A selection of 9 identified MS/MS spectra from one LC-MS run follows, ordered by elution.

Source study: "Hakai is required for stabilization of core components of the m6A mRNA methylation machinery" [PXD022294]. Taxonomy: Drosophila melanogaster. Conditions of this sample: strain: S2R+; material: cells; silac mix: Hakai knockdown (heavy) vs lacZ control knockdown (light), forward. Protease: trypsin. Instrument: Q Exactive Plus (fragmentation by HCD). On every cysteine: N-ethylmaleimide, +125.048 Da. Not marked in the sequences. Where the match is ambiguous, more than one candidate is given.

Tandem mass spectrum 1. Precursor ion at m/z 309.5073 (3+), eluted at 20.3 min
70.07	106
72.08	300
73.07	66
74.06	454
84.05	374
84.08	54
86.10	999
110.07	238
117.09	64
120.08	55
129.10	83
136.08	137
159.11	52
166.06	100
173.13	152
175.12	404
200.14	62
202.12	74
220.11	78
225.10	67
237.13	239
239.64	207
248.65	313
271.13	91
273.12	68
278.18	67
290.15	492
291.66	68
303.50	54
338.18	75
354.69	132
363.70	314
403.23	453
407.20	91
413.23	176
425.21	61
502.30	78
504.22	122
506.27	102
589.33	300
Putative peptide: TVHSVIDR - 0.99
PTMs: none; Share of listed intensity explained: 72%; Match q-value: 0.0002
Assignments: 86.10 = imm L/I; 290.15 = y2; 74.06 = a1; 403.23 = y3; 175.12 = y1; 363.70 = y6++; 72.08 = imm V; 589.33 = y5; 237.13 = int(VH); 110.07 = imm H; 413.23 = y7++; 173.13 = a2; 354.69 = y6-H2O++; 506.27 = b5-H2O; 407.20 = b4-H2O; 502.30 = y4; 338.18 = b3; 202.12 = y3++; 273.12 = y2-NH3; 225.10 = int(HS); 425.21 = b4; 303.50 = precursor-H2O+++

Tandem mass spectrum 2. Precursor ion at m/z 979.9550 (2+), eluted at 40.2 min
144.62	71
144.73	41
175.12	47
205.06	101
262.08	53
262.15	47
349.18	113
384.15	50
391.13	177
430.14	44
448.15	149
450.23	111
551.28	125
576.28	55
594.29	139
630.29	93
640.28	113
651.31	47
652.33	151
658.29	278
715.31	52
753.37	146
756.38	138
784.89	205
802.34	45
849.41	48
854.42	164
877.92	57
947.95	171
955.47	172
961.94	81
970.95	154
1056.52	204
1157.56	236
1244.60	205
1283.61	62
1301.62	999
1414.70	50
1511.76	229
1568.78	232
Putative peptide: M[Oxidation]GGEGPIGSTTTTTTTTSSR - 0.99
PTMs: oxidation on M1; Share of listed intensity explained: 96%; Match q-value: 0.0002
Assignments: 1301.62 = y13; 658.29 = b7; 1157.56 = y11; 1568.78 = y16; 1511.76 = y15; 1244.60 = y12; 784.89 = y16++; 1056.52 = y10; 391.13 = b4; 955.47 = y9; 947.95 = precursor-CH4SO++; 854.42 = y8; 970.95 = precursor-H2O++; 652.33 = y6; 448.15 = b5; 753.37 = y7; 594.29 = b7-CH4SO; 756.38 = y15++; 551.28 = y5; 349.18 = y3; 640.28 = b7-H2O; 450.23 = y4; 205.06 = b2; 630.29 = a7; 1283.61 = y13-H2O; 877.92 = y18++; 262.08 = b3; 715.31 = b8; 1414.70 = y14; 384.15 = b5-CH4SO; 849.41 = y17++; 175.12 = y1; 262.15 = y2; 651.31 = y13++; 802.34 = b9; 430.14 = b5-H2O

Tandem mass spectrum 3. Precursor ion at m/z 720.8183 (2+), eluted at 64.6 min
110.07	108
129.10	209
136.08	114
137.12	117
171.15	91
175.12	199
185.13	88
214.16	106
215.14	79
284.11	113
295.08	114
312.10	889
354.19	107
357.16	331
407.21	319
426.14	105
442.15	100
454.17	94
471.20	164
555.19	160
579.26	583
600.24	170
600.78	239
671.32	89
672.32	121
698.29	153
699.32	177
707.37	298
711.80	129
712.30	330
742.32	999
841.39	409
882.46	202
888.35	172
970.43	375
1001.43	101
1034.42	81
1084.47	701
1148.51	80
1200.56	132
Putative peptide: CKNEVYGDMTR - 0.99
PTMs: only the fixed ones; Share of listed intensity explained: 56%; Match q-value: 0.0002
Assignments: 742.32 = y6; 1084.47 = y9; 579.26 = y5; 841.39 = y7; 970.43 = y8; 357.16 = b2; 712.30 = precursor-NH3++; 407.21 = y3; 175.12 = y1; 699.32 = b5; 600.24 = b4; 471.20 = b3; 136.08 = imm Y; 454.17 = b3-NH3; 671.32 = a5; 1034.42 = b8

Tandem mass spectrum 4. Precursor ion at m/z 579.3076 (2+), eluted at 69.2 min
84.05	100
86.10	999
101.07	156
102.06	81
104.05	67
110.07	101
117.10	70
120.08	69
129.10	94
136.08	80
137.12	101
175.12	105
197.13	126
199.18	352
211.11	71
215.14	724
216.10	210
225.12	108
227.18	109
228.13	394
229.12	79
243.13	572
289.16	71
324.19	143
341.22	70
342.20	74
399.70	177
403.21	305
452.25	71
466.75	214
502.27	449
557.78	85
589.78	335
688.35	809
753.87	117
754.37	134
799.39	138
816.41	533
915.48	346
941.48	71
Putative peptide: EIVQWVNNR - 0.99
PTMs: none; Share of listed intensity explained: 70%; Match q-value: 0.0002
Assignments: 86.10 = imm L/I; 688.35 = y5; 215.14 = a2; 243.13 = b2; 816.41 = y6; 502.27 = y4; 228.13 = int(VQ); 915.48 = y7; 403.21 = y3; 101.07 = imm Q; 324.19 = b3-H2O; 799.39 = y6-NH3; 225.12 = b2-H2O; 175.12 = y1; 84.05 = imm E-H2O; 102.06 = a1; 342.20 = b3; 289.16 = y2; 452.25 = b4-H2O; 341.22 = int(IVQ)

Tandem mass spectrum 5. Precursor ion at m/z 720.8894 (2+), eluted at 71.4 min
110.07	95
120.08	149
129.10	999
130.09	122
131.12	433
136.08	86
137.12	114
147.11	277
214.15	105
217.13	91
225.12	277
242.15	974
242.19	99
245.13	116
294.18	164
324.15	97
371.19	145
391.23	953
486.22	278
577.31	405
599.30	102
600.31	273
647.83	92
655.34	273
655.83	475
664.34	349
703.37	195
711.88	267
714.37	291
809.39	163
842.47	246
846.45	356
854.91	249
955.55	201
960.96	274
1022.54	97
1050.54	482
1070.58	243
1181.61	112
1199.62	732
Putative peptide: IQEDIKHWPFK - 0.99
PTMs: none; Share of listed intensity explained: 87%; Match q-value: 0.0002
Assignments: 129.10 = y1-H2O; 242.15 = b2; 391.23 = y3; 1199.62 = y9; 1050.54 = b8; 655.83 = y10-NH3++; 577.31 = y4; 846.45 = b7-H2O; 664.34 = y10++; 714.37 = y5; 486.22 = b4; 147.11 = y1; 225.12 = b2-NH3; 600.31 = y9++; 655.34 = y10-H2O++; 711.88 = precursor-H2O++; 842.47 = y6; 1070.58 = y8; 955.55 = y7; 294.18 = y2; 120.08 = imm F; 371.19 = b3; 130.09 = y1-NH3; 245.13 = int(PF); 1181.61 = y9-H2O; 214.15 = a2; 599.30 = b5; 242.19 = int(IK); 1022.54 = a8; 324.15 = int(HW); 110.07 = imm H; 647.83 = b10++; 217.13 = int(PF-CO)

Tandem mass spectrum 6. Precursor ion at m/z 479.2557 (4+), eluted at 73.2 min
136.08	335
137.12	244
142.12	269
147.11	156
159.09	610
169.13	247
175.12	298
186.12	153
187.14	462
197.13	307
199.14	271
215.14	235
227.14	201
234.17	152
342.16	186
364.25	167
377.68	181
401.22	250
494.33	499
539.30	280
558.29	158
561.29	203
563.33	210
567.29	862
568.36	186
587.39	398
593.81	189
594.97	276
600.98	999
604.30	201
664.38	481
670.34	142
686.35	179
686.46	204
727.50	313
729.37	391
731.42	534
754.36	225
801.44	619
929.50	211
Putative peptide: LTGGKGDVAWQHTQLFR - 0.99
PTMs: none; Share of listed intensity explained: 52%; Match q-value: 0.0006
Assignments: 600.98 = y16+++; 567.29 = y15+++; 801.44 = y6; 159.09 = imm W; 664.38 = y5; 187.14 = a2; 729.37 = y12++; 197.13 = b2-H2O; 175.12 = y1; 401.22 = y6++; 215.14 = b2; 929.50 = y7; 563.33 = y4; 593.81 = y9++; 558.29 = y8++; 186.12 = int(GK)

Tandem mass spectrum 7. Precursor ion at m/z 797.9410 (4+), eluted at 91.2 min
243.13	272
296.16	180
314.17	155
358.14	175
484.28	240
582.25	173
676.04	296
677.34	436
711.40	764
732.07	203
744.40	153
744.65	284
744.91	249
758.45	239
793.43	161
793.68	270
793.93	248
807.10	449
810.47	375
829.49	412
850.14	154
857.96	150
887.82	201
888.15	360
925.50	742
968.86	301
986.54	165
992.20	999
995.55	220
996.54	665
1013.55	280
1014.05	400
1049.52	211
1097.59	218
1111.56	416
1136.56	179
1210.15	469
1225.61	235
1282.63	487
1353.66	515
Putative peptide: TIAELNKPGAPAPTLKENAGEASVANLDKLR - 0.90
PTMs: none; Share of listed intensity explained: 52%; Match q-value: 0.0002
Assignments: 992.20 = y29+++; 1210.15 = y24++; 807.10 = y24+++; 829.49 = y7; 1014.05 = y19++ 13C; 888.15 = y26+++ 13C; 676.04 = y19+++; 744.65 = y29++++ 13C; 1013.55 = y19++; 243.13 = int(EL); 793.68 = precursor-NH3++++; 744.91 = y29++++ 13C2; 793.93 = precursor-NH3++++ 13C; 758.45 = y6; 995.55 = b10; 1097.59 = y21++; 732.07 = y21+++; 887.82 = y26+++; 296.16 = int(IAE-H2O); 793.43 = precursor-H2O++++; 314.17 = int(IAE); 744.40 = y29++++; 857.96 = y16++

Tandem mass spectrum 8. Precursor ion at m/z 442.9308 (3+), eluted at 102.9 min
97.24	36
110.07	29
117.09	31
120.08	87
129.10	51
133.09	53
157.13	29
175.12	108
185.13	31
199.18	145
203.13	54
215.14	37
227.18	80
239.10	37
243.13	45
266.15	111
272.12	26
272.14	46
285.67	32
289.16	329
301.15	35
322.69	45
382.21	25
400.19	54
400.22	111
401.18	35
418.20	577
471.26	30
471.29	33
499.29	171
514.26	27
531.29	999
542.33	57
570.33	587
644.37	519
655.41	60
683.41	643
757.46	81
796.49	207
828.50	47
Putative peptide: KGDVVALLLENR - 0.99
PTMs: none; Share of listed intensity explained: 93%; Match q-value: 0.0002
Assignments: 531.29 = y4; 683.41 = b7; 570.33 = b6; 418.20 = y3; 644.37 = y5; 289.16 = y2; 796.49 = b8; 499.29 = b5; 199.18 = int(LL-CO); 400.22 = b4; 266.15 = y4++; 175.12 = y1; 757.46 = y6; 227.18 = int(LL); 655.41 = a7; 542.33 = a6; 400.19 = y3-H2O; 828.50 = y7; 272.14 = y2-NH3; 322.69 = y5++; 243.13 = int(LE); 215.14 = int(LE-CO); 401.18 = y3-NH3; 301.15 = b3; 471.29 = a5; 285.67 = b6++; 185.13 = int(AL); 157.13 = int(AL-CO); 514.26 = y4-NH3; 272.12 = int(GDV); 382.21 = b4-H2O

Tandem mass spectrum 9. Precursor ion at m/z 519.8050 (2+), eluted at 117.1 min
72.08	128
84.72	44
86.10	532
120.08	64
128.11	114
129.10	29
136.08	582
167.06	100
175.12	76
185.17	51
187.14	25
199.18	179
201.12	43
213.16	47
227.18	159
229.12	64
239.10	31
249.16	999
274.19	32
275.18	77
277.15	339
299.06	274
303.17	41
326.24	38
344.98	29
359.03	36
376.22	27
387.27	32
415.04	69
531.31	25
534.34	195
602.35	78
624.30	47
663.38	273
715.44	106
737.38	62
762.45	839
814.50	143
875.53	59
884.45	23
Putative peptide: YIVEFLVR - 0.99
PTMs: none; Share of listed intensity explained: 72%; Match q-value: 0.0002
Assignments: 249.16 = a2; 762.45 = y6; 136.08 = imm Y; 86.10 = imm L/I; 277.15 = b2; 663.38 = y5; 534.34 = y4; 72.08 = imm V; 175.12 = y1; 229.12 = int(VE); 120.08 = imm F; 875.53 = y7; 185.17 = int(IV-CO); 213.16 = int(IV); 201.12 = int(VE-CO); 274.19 = y2; 387.27 = y3; 376.22 = b3